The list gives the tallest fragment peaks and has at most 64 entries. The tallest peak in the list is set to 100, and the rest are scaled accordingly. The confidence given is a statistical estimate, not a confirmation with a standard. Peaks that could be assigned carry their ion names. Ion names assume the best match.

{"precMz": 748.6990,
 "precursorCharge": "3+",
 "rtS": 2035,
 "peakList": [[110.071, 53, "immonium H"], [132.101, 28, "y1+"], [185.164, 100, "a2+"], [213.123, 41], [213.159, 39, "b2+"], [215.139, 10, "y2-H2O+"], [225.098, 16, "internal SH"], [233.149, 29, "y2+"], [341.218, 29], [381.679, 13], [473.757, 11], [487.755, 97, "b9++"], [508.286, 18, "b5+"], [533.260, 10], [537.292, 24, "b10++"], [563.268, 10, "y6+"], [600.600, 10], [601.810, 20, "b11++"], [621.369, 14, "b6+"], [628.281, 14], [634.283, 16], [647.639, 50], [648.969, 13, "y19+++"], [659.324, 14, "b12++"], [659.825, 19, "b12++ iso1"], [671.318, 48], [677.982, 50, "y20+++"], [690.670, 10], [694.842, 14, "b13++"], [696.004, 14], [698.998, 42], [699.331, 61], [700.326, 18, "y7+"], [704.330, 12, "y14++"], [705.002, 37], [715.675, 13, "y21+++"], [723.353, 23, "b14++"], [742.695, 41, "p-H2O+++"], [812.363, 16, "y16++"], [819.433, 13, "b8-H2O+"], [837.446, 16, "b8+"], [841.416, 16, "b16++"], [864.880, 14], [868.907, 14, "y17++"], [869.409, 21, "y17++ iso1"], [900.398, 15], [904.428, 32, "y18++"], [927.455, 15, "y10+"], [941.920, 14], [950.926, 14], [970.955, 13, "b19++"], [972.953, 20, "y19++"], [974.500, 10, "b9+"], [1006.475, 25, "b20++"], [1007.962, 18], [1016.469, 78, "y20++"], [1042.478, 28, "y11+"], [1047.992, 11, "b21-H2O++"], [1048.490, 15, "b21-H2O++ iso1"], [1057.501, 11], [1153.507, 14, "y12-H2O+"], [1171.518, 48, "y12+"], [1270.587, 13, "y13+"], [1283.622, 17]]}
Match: VISHAISEHVEDAGVHSGDATL
Confidence: 0.99
Formula: C95H150N28O35
Monoisotopic mass: 2243.0818 Da
Share of listed intensity explained: 68%
Bonds covered: 18 of 21
Protein: Carbamoyl-phosphate synthase [ammonia], mitochondrial (CPS1, P31327)
Neutral mass: 2243.075 Da

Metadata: This one is from Homo sapiens. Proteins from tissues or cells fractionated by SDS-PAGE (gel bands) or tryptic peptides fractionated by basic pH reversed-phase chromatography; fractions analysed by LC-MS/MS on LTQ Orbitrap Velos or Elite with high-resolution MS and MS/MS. Recorded for this sample: clinical group: histologically normal; time: adult; material: liver; extract: basic reversed-phase peptide fractionation; method: basic reversed-phase fractionation, LTQ Orbitrap Velos; fraction: 15. The peptide ions were fragmented by HCD.